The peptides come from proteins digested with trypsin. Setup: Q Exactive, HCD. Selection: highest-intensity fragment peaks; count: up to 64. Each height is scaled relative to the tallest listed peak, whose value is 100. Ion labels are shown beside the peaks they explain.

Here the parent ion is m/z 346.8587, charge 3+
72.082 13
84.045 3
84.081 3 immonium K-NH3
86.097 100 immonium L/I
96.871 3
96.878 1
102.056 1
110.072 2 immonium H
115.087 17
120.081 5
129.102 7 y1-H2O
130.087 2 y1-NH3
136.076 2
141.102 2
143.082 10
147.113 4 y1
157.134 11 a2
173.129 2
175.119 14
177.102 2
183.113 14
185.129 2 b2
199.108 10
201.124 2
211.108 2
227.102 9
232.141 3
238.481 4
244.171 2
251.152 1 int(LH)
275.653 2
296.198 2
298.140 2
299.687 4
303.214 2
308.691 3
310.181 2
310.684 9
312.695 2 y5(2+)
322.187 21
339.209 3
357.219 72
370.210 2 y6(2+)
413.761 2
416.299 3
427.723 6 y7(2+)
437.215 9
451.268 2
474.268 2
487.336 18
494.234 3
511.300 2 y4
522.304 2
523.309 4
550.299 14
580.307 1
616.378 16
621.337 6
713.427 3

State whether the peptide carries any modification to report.
Nope.

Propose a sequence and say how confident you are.
ALDDLHNLK [secure]